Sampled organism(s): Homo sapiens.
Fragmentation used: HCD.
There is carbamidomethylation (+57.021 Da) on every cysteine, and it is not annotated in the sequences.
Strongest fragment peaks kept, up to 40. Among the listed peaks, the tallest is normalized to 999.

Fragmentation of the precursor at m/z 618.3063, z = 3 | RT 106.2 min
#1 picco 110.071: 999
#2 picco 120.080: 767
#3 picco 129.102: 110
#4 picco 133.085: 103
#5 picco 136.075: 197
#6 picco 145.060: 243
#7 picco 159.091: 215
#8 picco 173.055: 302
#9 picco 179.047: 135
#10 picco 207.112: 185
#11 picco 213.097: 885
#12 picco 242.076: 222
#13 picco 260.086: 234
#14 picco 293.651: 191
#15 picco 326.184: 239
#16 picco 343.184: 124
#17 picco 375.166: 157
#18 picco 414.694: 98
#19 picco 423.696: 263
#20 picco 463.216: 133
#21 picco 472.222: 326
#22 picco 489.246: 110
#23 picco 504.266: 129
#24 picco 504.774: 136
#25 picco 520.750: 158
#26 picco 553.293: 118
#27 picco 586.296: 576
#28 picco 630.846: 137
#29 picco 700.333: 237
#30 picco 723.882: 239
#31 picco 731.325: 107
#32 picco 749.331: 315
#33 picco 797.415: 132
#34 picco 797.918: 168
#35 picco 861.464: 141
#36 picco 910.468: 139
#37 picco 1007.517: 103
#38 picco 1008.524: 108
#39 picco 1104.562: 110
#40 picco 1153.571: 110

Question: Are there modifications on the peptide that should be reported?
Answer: Yes, it bears deamidation on N1.

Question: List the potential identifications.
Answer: N(+0.98)GSFWRPPPLNPYLHG
Match confidence: 99%

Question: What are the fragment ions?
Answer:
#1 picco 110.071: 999 [immonium H]
#2 picco 120.080: 767 [immonium F]
#3 picco 129.102: 110 [n/a]
#4 picco 133.085: 103 [n/a]
#5 picco 136.075: 197 [immonium Y]
#6 picco 145.060: 243 [a2]
#7 picco 159.091: 215 [immonium W]
#8 picco 173.055: 302 [b2]
#9 picco 179.047: 135 [n/a]
#10 picco 207.112: 185 [n/a]
#11 picco 213.097: 885 [y2]
#12 picco 242.076: 222 [b3-18]
#13 picco 260.086: 234 [b3]
#14 picco 293.651: 191 [y5^2]
#15 picco 326.184: 239 [y3]
#16 picco 343.184: 124 [int(WR)]
#17 picco 375.166: 157 [b6^2]
#18 picco 414.694: 98 [b7-18^2]
#19 picco 423.696: 263 [b7^2]
#20 picco 463.216: 133 [b8-18^2]
#21 picco 472.222: 326 [b8^2]
#22 picco 489.246: 110 [y4]
#23 picco 504.266: 129 [y9^2]
#24 picco 504.774: 136 [n/a]
#25 picco 520.750: 158 [b9^2]
#26 picco 553.293: 118 [n/a]
#27 picco 586.296: 576 [y5]
#28 picco 630.846: 137 [y11^2]
#29 picco 700.333: 237 [y6]
#30 picco 723.882: 239 [y12^2]
#31 picco 731.325: 107 [b6-18]
#32 picco 749.331: 315 [b6]
#33 picco 797.415: 132 [y13^2]
#34 picco 797.918: 168 [y13^2 iso1]
#35 picco 861.464: 141 [n/a]
#36 picco 910.468: 139 [y8]
#37 picco 1007.517: 103 [y9]
#38 picco 1008.524: 108 [y9 iso1]
#39 picco 1104.562: 110 [y10]
#40 picco 1153.571: 110 [b10]

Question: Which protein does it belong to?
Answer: U2 snRNP-associated SURP motif-containing protein (U2SURP, O15042), residues 499 to 514.

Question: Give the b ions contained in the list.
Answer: b2, b3, b6, b7, b8, b9 and b10.

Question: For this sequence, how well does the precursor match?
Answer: The theoretical value, m/z 618.3092, yields a relative error of -4.6 ppm.